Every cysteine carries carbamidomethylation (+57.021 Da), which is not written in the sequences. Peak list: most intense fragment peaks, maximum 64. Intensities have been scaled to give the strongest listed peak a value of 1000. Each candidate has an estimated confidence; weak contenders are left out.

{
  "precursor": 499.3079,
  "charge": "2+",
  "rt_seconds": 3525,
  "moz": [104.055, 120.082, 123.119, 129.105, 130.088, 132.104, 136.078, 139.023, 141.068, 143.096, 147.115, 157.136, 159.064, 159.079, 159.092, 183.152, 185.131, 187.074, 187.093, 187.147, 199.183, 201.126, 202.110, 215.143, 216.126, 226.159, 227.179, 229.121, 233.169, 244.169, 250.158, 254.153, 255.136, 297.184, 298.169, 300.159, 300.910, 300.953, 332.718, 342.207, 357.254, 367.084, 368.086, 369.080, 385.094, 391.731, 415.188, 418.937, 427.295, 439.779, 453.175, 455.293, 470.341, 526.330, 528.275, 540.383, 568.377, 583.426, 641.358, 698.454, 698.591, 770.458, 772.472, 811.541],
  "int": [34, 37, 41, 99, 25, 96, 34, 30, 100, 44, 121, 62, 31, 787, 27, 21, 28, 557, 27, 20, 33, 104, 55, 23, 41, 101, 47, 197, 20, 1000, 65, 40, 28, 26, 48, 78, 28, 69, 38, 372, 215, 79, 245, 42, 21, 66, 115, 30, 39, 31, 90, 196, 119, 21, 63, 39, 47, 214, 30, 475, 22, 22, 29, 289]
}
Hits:
#1 DALDILLPK (confidence 0.99)
Calculated monoisotopic mass: 996.5855 Da
Precursor mass error: +15.7 ppm
Bonds covered: 7 of 8
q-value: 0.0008
From protein: Trigger factor (tig, A0A1D2L5E3)
Position in protein: 66-74
Protein's organism: Brochothrix thermosphacta
Specificity: one end was not made by the enzyme
Order not fixed by the main ion series: D1-A2
Identified fragments: 147.115 (y1); 244.169 (y2); 357.254 (y3); 470.341 (y4); 583.426 (y5); 698.454 (y6); 811.541 (y7); 187.074 (b2); 300.159 (b3); 415.188 (b4); 528.275 (b5); 641.358 (b6); 129.105 (y1-H2O); 130.088 (y1-NH3); 226.159 (y2-H2O); 159.079 (a2); 157.136 (internal AL-CO); 185.131 (internal AL); 199.183 (internal IL-CO); 201.126 (internal LD-CO); 227.179 (internal IL); 229.121 (internal LD); 342.207 (internal LDI); 455.293 (internal LDIL)

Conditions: Recorded for this sample: material: bacterial cells; medium: meat simulation medium; time: exponential growth phase. Enzyme: trypsin. MS/MS on Q Exactive HF-X, fragmentation by HCD.